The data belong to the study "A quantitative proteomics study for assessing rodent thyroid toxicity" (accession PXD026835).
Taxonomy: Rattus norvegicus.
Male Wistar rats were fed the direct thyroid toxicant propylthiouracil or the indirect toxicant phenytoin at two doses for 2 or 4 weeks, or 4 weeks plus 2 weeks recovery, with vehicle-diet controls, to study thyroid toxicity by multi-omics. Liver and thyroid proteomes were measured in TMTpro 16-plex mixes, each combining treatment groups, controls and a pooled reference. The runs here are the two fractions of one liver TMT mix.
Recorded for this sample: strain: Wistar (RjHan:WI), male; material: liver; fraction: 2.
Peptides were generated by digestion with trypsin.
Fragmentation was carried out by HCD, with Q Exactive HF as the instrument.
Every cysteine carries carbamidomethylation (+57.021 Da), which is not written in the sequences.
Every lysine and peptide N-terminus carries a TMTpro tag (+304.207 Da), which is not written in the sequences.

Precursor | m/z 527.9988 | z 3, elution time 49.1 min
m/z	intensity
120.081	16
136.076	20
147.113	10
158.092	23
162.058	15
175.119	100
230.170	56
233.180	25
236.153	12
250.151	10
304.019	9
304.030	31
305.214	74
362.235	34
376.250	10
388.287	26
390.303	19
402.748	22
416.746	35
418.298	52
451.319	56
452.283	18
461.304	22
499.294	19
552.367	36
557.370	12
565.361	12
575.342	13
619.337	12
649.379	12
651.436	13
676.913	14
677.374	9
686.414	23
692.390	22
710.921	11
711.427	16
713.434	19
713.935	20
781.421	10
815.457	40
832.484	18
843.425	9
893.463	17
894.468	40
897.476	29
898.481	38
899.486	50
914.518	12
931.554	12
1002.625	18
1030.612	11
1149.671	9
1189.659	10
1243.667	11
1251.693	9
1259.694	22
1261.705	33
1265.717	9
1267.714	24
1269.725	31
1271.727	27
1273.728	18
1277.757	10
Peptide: LREEVVTK 99%
PTMs: only the fixed ones
Chemical formula: C58[13C]14H126N14[15N]4O20
Theoretical neutral mass: 1580.9747 Da
Intensity explained: 29%
Bond coverage: 5 of 7
Observed mass: 1580.975 Da
Order taken from the database: R2-E4
Identified fragments:
* 451.319 = y1
* 552.367 = y2
* 651.436 = y3
* 418.298 = b1
* 832.484 = b4
* 416.746 = b4++
* 931.554 = b5
* 1030.612 = b6
* 557.370 = b2-NH3
* 686.414 = b3-NH3
* 815.457 = b4-NH3
* 914.518 = b5-NH3
* 390.303 = a1
* 1002.625 = a6
* 305.214 = cleaved tag